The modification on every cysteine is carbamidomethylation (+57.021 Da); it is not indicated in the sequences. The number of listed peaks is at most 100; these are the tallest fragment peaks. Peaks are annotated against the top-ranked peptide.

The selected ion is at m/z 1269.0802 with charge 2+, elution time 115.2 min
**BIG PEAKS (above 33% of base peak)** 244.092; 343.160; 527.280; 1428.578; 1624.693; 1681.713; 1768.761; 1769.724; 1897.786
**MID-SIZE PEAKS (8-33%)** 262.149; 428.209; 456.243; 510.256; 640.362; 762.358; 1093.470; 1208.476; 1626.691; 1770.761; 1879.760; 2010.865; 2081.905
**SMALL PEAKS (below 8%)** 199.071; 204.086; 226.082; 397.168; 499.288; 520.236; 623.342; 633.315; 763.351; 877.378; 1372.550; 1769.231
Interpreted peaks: y2 +SR 262.149 | y4 +EE 520.236 | y5 +L 633.315 | y6 +E 762.358 | y7 +D 877.378 | y9 +SE 1093.470 | y10 +D 1208.476 | y12 +GY 1428.578 | y14 +PV 1624.693 | y15 +G 1681.713 | y16 +S 1768.761 | y17 +E 1897.786 | y18 +I 2010.865 | y19 +A 2081.905 | b2 +NE 244.092 | b3 +V 343.160 | b4 +I 456.243 | b5 +A 527.280 | b6 +I 640.362 | y17-H2O 1879.760 | b2-H2O 226.082 | b5-NH3 510.256 | b6-NH3 623.342 | a5 499.288
Best match: NEVIAIESGPVGYDSEDELEESR, firm
Modifications: none | Monoisotopic mass: 2536.1453 Da | Mass error: +0.2 ppm | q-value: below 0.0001 | Neutral mass: 2536.146 Da

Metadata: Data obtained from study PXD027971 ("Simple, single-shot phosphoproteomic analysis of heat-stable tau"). The study covers Macaca mulatta and Rattus norvegicus. Recorded for this sample: material: dorsolateral prefrontal cortex; time: 28.6 years of age; age group: aged; extract: heat-stable fraction, total lysate (unenriched). Protease: trypsin. Run on Q Exactive.